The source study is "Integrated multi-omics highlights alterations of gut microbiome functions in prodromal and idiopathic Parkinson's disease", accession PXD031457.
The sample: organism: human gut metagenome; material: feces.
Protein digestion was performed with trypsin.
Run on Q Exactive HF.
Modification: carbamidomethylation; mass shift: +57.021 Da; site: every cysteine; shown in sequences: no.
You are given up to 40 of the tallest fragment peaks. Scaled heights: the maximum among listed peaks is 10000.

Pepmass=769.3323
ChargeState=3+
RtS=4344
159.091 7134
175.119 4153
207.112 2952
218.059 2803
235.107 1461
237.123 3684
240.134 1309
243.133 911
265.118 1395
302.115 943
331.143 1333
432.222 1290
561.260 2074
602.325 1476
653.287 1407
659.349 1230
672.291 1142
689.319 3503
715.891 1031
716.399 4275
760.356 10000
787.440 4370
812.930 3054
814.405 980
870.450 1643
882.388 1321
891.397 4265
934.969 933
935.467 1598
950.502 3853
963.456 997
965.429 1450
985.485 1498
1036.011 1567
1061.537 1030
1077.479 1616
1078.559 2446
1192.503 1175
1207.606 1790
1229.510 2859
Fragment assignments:
175.119,y1 +R
432.222,y3 +QE
561.260,y4 +E
689.319,y5 +Q
760.356,y6 +A
891.397,y7 +M
1077.479,y8 +W
1192.503,y9 +D
653.287,b6
882.388,b9 +GTA
1229.510,b12 +TMD
672.291,y5-NH3
965.429,b10-H2O
302.115,DW internal
331.143,MAQ internal
159.091,immonium W
Assignment: IGDTHEGTATMDWMAQEQER
Estimated probability: 99%
Elemental formula: C94H144N28O36S2
Precursor mass error: +0.5 ppm
Bonds covered: 10 of 19
Order not shown by the fragments: I1-E6, G7-A9, T10-M11, Q18-E19